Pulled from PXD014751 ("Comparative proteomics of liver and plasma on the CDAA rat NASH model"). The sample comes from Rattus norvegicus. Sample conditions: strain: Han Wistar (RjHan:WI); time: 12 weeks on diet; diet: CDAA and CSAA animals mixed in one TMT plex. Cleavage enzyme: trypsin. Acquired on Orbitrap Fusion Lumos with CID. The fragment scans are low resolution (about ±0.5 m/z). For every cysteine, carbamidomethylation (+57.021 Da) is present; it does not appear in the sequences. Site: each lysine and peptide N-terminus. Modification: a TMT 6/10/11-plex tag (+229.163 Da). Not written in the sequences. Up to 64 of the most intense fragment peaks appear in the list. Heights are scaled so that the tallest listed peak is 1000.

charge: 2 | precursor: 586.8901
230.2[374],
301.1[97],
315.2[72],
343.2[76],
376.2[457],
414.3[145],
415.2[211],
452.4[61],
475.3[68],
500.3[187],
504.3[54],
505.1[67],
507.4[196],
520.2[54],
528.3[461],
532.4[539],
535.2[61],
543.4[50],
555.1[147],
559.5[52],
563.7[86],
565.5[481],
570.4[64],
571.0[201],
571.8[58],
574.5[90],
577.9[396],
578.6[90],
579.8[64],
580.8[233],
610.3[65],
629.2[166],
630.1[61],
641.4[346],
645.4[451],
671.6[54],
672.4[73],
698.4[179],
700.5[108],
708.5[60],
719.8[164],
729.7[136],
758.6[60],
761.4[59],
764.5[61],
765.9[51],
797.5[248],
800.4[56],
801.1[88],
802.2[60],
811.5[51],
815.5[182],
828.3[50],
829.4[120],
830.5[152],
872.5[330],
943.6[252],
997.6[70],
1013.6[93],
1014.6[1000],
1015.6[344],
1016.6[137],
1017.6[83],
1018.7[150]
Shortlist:
1. AGGIIGVK: 99%
Formula: C48[13C]8H99N11[15N]2O13
Calculated mass: 1171.7694 Da
Residues whose order the peaks leave open: none
Ions assigned: 301.1: b1, 376.2: y1, 415.2: b3, 475.3: y2, 500.3: a4, 528.3: b4, 532.4: y3, 577.9: p-H2O++, 641.4: b5, 645.4: y4, 698.4: b6, 758.6: y5, 797.5: b7, 815.5: y6, 872.5: y7